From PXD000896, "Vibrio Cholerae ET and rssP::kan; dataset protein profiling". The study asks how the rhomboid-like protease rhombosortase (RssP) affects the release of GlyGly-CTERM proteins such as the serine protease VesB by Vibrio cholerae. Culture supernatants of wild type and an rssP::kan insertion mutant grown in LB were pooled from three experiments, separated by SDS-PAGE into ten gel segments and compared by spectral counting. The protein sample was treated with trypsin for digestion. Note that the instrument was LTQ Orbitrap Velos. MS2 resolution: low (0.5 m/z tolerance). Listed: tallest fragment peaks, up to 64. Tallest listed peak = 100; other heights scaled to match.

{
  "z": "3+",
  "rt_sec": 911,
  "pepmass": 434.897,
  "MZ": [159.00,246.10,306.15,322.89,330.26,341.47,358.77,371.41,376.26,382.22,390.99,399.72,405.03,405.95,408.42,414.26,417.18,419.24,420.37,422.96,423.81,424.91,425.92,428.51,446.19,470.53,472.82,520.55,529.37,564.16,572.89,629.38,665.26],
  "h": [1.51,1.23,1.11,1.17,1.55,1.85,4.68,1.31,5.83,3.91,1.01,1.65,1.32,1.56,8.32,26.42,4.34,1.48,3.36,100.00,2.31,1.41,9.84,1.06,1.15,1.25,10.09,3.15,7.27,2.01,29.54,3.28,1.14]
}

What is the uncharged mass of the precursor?
First m/z − 1.00728, then × 3: 1301.669 Da.

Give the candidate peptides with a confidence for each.
  GTSLEVGGRAEAR (prob. 99%)

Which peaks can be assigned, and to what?
572.89  y11(2+)
472.82  y9(2+)
408.42  y8(2+)
358.77  y7(2+)
382.22  y11(3+)
420.37  b9-H2O(2+)

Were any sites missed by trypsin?
Uncut after R9; total 1.

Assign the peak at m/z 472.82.
m/z: 472.82 | Ion: y9(2+) | Description: the last 9 residues (EVGGRAEAR), charge 2+

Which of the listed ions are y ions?
y7, y8, y9 and y11.

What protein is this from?
Outer membrane protein U (ompU, P0C6Q6), residues 40 to 52.